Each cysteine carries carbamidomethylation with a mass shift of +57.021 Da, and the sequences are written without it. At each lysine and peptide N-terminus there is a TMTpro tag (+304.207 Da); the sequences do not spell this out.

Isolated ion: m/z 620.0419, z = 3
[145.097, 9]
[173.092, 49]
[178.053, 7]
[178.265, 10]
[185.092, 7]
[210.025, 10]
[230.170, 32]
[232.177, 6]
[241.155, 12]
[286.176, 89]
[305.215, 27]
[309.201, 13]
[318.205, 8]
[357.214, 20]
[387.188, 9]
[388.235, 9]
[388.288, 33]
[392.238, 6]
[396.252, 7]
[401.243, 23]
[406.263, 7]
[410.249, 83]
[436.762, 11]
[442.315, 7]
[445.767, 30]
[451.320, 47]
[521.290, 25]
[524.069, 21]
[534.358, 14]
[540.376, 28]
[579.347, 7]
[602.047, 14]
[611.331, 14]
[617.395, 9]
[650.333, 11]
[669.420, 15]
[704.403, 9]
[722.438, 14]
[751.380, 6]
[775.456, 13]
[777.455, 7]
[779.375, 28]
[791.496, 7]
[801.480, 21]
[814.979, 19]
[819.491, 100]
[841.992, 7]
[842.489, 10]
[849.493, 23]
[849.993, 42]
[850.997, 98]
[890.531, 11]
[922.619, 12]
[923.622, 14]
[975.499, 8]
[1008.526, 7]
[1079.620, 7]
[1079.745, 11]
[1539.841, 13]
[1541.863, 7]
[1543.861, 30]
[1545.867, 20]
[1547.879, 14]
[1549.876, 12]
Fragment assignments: y1 +K (451.320) | y2^2 +K (442.315) | y4 +PV (1079.745) | y4^2 (540.376) | y6^2 +EE (669.420) | b1 +T (406.263) | b2 +D (521.290) | b3 +E (650.333) | b4 +E (779.375) | b6 +PV (975.499) | b7^2 +K (704.403) | a4 (751.380) | intact tag (305.215)
Best match: TDEEPVKK
Estimated confidence: 0.99
Lower-ranked matches: none
Monoisotopic mass: 1857.1029 Da
Precursor error: +0.5 ppm
Intensity explained: 18%
Backbone bonds with an ion: 6 of 7
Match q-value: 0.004
Protein match: Heterogeneous nuclear ribonucleoprotein D-like (Hnrnpdl, Q9Z130)
Specificity: one end was not made by the enzyme
Residues whose order the peaks leave open: P5-V6

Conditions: Biological source: Mus musculus. Experimental condition: material: heart. Digestion of the proteins employed trypsin. Fragmentation by HCD; spectra measured on Orbitrap Fusion Lumos.